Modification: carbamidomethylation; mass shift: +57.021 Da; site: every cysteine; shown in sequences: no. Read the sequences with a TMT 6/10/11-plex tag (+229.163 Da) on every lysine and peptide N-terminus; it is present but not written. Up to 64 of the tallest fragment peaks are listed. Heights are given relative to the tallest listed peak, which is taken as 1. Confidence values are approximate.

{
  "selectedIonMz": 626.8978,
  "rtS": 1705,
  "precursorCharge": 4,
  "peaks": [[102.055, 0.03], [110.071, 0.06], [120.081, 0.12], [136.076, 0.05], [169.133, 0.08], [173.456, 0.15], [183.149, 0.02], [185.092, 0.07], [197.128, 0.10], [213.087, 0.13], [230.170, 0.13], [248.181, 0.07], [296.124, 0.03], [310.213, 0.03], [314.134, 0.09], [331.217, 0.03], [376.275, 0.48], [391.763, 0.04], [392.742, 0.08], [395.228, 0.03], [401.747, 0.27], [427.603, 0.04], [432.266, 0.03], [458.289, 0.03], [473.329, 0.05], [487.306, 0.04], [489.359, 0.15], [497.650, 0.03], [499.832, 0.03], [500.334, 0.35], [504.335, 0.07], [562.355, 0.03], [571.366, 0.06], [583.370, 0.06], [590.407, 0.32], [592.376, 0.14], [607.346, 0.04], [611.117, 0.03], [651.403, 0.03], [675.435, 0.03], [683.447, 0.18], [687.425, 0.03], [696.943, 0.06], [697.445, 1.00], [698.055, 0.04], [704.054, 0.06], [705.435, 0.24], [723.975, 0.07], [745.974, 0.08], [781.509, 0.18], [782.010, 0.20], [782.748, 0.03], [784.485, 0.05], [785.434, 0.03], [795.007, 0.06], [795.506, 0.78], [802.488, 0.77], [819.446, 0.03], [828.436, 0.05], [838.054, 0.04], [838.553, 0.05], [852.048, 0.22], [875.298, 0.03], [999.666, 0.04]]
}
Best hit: TTPLKPSPLPVIPDTIK, probability 0.99
Modifications: only the fixed ones
Formula: C109[13C]12H205N22[15N]3O30
Precursor mass error: +0.9 ppm
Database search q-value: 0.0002
Protein: E3 ubiquitin-protein ligase HUWE1 (HUWE1, Q7Z6Z7)
Order not shown by the fragments: P3-K5, P6-S7, P8-L9
Matched peaks:
| m/z | ion |
|---|---|
| 169.133 | internal PV-CO |
| 185.092 | internal PS |
| 197.128 | internal PV |
| 213.087 | internal PD |
| 230.170 | tag ion |
| 296.124 | internal PDT-H2O |
| 310.213 | internal LPV |
| 314.134 | internal PDT |
| 331.217 | b1 |
| 376.275 | y1 |
| 392.742 | y5-H2O^2 |
| 395.228 | internal PSPL |
| 401.747 | y5^2 |
| 432.266 | b2 |
| 458.289 | y6^2 |
| 489.359 | y2 |
| 500.334 | b5^2 |
| 583.370 | b7-H2O^2 |
| 590.407 | y3 |
| 592.376 | b7^2 |
| 687.425 | y4-H2O |
| 697.445 | b9^2 |
| 705.435 | y4 |
| 745.974 | b10^2 |
| 795.506 | b11^2 |
| 802.488 | y5 |
| 852.048 | b12^2 |
| 999.666 | b5 |

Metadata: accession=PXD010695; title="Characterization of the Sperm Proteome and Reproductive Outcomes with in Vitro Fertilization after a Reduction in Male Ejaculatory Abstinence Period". The origin of the sample is Homo sapiens. The sample: material: sperm from semen; clinical group: normal. The protease here was trypsin. The spectra come from Orbitrap Fusion, and fragmentation was by HCD.